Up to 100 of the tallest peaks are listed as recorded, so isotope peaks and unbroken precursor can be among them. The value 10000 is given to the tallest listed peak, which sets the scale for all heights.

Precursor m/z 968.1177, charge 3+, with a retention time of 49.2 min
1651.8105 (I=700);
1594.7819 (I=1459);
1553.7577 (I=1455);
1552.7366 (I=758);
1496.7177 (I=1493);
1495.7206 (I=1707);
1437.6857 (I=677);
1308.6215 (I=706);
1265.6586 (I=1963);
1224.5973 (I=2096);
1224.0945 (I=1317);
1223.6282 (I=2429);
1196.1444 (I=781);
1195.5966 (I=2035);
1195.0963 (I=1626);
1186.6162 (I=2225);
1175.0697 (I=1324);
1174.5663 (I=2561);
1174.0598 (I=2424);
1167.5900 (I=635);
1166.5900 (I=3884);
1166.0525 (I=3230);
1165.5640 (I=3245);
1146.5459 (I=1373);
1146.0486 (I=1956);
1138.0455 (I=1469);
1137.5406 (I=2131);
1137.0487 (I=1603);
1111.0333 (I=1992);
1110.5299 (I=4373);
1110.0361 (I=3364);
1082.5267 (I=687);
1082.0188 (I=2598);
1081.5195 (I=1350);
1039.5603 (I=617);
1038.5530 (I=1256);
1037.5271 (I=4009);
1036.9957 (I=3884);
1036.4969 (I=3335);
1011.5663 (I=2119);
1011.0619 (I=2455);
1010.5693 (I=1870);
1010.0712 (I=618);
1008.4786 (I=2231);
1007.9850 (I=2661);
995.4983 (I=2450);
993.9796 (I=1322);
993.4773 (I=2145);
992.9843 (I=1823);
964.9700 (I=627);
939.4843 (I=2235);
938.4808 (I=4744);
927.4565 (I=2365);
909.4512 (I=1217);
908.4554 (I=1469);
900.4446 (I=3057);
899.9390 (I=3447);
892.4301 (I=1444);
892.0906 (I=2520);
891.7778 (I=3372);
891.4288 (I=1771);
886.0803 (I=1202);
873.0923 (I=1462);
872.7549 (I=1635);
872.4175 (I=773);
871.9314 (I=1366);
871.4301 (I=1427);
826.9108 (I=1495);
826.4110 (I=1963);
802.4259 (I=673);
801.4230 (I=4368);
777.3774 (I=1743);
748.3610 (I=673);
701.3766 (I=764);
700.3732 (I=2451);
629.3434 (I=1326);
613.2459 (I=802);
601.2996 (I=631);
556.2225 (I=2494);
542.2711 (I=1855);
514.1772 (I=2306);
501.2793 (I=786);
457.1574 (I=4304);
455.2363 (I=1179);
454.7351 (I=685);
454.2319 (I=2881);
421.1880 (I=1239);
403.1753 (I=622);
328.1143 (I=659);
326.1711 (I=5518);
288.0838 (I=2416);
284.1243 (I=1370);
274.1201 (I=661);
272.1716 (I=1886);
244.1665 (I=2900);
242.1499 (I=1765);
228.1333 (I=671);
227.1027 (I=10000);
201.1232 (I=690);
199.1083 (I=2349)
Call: DDPEVQFSWFVDD[Carbamidomethyl]VEVHTAQTQPR (confidence 65%)
Precursor neutral mass: 2901.331 Da
Fragment assignments: y2 = 272.1716, internal PEV = 326.1711, b3 = 328.1143, internal FSW-H2O = 403.1753, internal FSW = 421.1880, internal PEVQ = 454.2319, internal PEVQ M+1 = 455.2363, b4 = 457.1574, y4 = 501.2793, b5 = 556.2225, internal PEVQF = 601.2996, y5 = 629.3434, y6 = 700.3732, y6 M+1 = 701.3766, y7 = 801.4230, y7 M+1 = 802.4259, y14++ = 826.4110, y14++ M+1 = 826.9108, y15-NH3++ = 891.4288, y15++ = 899.9390, y15++ M+1 = 900.4446, y8 = 938.4808, y8 M+1 = 939.4843, y16++ = 992.9843, y16++ M+1 = 993.4773, y16++ M+2 = 993.9796, y17++ = 1036.4969, y17++ M+1 = 1036.9957, y18++ = 1110.0361, y18++ M+1 = 1110.5299, y18++ M+2 = 1111.0333, y10 = 1166.5900, y10 M+1 = 1167.5900, y19++ = 1174.0598, y19++ M+1 = 1174.5663, y19++ M+2 = 1175.0697, y11 = 1265.6586, y13 = 1552.7366, y14 = 1651.8105

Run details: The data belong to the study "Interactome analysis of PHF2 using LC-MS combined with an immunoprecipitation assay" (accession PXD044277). In terms of species, the sample is from Homo sapiens. Conditions of this sample: strain: HepG2; material: cells; genotype: overexpression of Flag/SBP-tagged PHF2; extract: anti-Flag affinity pull-down; treatment: bait: Flag/SBP-PHF2. Digestion was done with trypsin. Setup: Q Exactive, HCD.